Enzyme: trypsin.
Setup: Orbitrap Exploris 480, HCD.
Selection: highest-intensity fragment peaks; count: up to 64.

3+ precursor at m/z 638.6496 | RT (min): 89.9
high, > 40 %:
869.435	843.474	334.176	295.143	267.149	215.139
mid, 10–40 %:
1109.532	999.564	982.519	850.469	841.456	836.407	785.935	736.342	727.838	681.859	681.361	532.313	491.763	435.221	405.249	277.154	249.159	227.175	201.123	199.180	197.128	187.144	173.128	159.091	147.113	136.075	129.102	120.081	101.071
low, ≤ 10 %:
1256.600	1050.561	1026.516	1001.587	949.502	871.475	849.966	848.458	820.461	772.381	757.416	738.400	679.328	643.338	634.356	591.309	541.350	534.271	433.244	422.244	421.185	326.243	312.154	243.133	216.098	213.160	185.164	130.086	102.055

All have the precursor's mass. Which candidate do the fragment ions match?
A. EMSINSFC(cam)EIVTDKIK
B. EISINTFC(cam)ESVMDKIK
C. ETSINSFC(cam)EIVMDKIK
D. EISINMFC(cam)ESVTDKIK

Option B. In terms of matched b and y ions, the counts are 1 for A, 10 for B, 2 for C and 5 for D.

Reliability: very high, 99%
Assigned peaks: 102.055 = a1, 120.081 = imm. F, 129.102 = y1-H2O, 130.086 = y1-NH3, 147.113 = y1, 215.139 = a2, 243.133 = b2, 312.154 = b3-H2O, 634.356 = y5, 679.328 = y11(2+), 727.838 = y12-NH3(2+), 736.342 = y12(2+), 820.461 = y7, 836.407 = y14(2+), 949.502 = y8, 1109.532 = y9, 1256.600 = y10
Further peaks fit a co-eluting peptide: YLGVPLVLC(cam)NK [z=2] - 277.154 = b2, 334.176 = b3, 421.185 = y3, 433.244 = b4, 534.271 = y4, 843.474 = y7, 999.564 = y9